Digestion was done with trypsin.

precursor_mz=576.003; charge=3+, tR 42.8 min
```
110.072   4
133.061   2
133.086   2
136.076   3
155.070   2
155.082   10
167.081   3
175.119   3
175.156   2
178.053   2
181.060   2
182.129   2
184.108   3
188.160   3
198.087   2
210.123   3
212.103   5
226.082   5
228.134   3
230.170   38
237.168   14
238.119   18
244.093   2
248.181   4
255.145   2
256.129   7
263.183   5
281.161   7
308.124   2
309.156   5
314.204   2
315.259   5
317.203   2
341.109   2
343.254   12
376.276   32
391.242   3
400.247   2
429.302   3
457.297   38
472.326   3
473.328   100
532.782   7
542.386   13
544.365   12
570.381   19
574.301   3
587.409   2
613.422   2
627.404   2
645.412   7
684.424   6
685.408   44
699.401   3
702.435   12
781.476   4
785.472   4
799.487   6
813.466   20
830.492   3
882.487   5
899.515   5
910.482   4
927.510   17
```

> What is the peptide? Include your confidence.
[+229.1629]-LNIDQNPGTAPK[+229.1629] [near certain, 99%]

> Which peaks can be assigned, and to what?
ion	m/z
y1	376.276
y2	473.328
y2²⁺	237.168
y3	544.365
y4	645.412
y5	702.435
y6	799.487
y6²⁺	400.247
b1	343.254
b2	457.297
b3	570.381
b4	685.408
b5	813.466
b6	927.510
y4-H2O	627.404
y4-H2O²⁺	314.204
y5-H2O	684.424
y6-H2O	781.476
y6-H2O²⁺	391.242
b6-NH3	910.482
a1	315.259
a2	429.302
a3	542.386
a5	785.472
a6	899.515
int. PG	155.082
int. NP-CO	184.108
int. NP	212.103
int. NI	228.134
int. PGT-H2O	238.119
int. DQ	244.093
int. PGT	256.129
whole tag	230.170